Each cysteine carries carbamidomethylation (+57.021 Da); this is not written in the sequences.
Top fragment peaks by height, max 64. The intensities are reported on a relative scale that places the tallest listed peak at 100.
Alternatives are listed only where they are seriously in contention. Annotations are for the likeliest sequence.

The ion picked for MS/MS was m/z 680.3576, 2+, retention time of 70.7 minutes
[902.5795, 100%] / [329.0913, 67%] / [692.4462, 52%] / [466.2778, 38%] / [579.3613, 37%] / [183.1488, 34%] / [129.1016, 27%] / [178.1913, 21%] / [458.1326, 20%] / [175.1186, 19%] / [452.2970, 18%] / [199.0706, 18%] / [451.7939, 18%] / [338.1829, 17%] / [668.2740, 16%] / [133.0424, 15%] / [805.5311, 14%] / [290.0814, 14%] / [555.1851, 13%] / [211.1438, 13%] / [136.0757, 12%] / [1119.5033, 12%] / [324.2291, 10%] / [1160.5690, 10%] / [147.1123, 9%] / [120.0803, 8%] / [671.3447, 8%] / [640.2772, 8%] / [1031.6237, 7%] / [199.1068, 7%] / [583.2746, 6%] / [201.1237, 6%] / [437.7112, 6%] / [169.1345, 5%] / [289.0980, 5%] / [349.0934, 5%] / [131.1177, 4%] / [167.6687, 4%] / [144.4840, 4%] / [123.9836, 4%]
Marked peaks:
133.0424 → imm. C(cam)
136.0757 → imm. Y
175.1186 → y1
183.1488 → int(PI-CO)
211.1438 → int(PI)
290.0814 → int(CE)
324.2291 → int(PIL)
329.0913 → b3
338.1829 → y2
451.7939 → y7++
452.2970 → y7++ M+1
458.1326 → b4
466.2778 → y3
555.1851 → b5
579.3613 → y4
640.2772 → a6
668.2740 → b6
671.3447 → prec-H2O++
692.4462 → y5
805.5311 → y6
902.5795 → y7
1031.6237 → y8
Top hit: (pyro)-QGCEPILIKYR 99%
PTMs: cyclisation to pyroglutamate on the N-terminus | Mass error: -0.7 ppm | Intensity explained: 77% | From protein: Secreted frizzled-related protein 3 (FRZB, Q92765) | Protein positions: 117-127 | Organism: Homo sapiens | Measured neutral mass: 1358.701 Da

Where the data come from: The sample originates from Homo sapiens. Experimental condition: material: retinal pigment epithelium, organelle-enriched fraction; clinical group: no AMD (Minnesota Grading System stage 1). Protein digestion was performed with trypsin. For these measurements the instrument was Orbitrap Fusion Lumos.